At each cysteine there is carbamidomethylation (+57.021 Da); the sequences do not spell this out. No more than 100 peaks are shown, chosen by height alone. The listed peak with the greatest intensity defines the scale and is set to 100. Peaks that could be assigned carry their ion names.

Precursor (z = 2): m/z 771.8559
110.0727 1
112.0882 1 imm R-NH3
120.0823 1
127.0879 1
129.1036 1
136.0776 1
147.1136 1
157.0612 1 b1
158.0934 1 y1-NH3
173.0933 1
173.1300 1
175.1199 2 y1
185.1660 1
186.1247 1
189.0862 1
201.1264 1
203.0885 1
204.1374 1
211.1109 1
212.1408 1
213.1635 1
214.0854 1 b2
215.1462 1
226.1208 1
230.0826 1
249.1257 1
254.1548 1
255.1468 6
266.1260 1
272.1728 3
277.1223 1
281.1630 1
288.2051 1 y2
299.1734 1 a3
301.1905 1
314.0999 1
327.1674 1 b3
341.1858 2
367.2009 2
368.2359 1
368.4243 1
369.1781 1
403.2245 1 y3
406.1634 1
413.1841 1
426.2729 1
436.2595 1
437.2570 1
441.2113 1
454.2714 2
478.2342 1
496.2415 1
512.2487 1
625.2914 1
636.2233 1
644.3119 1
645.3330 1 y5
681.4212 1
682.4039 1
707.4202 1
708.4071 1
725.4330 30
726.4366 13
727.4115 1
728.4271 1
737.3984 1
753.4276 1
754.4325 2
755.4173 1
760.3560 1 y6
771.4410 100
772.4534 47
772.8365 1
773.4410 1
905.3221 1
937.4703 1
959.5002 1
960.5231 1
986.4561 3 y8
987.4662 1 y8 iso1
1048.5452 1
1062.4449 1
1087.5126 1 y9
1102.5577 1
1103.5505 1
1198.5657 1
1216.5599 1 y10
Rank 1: (fo)-QGIETPEDQNDLR (0.40)
Neutral mass: 1541.697 Da

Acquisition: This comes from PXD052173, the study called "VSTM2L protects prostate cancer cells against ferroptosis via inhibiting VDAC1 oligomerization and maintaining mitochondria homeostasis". The origin of the sample is Homo sapiens. Conditions of this sample: strain: LNCaP; material: cells; health: prostate cancer; genotype: overexpression of Flag-VDAC1; treatment: anti-Flag pull-down of VDAC1; extract: anti-Flag immunoprecipitate, gel bands. Proteins were proteolysed with trypsin. Acquisition: HCD on Q Exactive HF.